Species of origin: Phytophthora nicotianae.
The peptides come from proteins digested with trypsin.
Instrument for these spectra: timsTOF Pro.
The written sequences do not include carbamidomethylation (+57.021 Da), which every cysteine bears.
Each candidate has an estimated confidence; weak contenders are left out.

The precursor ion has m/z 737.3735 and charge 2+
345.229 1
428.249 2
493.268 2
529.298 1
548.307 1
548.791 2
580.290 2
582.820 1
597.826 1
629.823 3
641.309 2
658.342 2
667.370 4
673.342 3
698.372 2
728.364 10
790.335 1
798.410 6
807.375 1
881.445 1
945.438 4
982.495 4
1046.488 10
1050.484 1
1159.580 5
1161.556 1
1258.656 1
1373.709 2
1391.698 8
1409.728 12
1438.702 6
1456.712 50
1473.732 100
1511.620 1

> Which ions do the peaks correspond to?
345.229 → y_3
428.249 → b_4
529.298 → b_5
580.290 → y_10++
597.826 → y_11-CH4SO++
629.823 → y_11++
641.309 → b_12-H2O++
667.370 → y_6
673.342 → y_12++
728.364 → precursor-H2O++
790.335 → b_7-NH3
798.410 → y_7
807.375 → b_7
881.445 → y_8-CH4SO
945.438 → y_8
982.495 → y_9-CH4SO
1046.488 → y_9
1159.580 → y_10
1258.656 → y_11
1473.732 → precursor

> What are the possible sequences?
QSVITM[Oxidation]MGQHAVR (0.98)